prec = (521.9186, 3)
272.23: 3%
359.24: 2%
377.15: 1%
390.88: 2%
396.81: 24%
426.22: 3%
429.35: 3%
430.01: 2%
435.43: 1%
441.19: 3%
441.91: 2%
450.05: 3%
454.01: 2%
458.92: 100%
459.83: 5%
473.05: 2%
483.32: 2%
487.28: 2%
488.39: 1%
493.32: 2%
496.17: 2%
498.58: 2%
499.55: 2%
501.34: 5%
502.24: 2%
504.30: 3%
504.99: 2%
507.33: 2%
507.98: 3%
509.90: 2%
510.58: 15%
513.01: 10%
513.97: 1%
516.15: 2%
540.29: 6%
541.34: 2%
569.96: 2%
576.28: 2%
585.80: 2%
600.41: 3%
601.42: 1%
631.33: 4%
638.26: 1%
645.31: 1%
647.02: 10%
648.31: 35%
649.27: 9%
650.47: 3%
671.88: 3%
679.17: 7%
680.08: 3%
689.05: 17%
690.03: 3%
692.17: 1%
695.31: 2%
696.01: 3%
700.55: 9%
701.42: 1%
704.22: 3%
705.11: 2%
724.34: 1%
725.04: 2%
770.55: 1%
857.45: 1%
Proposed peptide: FGGDRDGYRGGPGPR (confidence 99%)
Modified residues: none; Formula: C66H98N24O21; Mass error: +0.1 ppm; Bond coverage: 6 of 14; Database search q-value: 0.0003; Observed mass: 1562.734 Da
Peak labels: y(2) at 272.23 | y(11) 3+ at 396.81 | y(4) at 426.22 | y(9) 2+ at 458.92 | b(9) 2+ at 513.01 | y(6) at 540.29 | b(6)-NH3 at 631.33 | b(13) 2+ at 647.02 | b(6) at 648.31 | b(6) isotope at 649.27 | b(14) 2+ at 695.31

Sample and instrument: The sample analysed here came from Lathyrus oleraceus. Experimental condition: strain: k-3358 (low responsive); material: root; treatment: non-inoculated control; time: 4 weeks growth; medium: non-sterile soil. Peptides were produced with trypsin as the protease. Fragmentation by CID; spectra measured on LTQ Orbitrap. Low-resolution MS/MS; allow 0.5 m/z on fragment masses.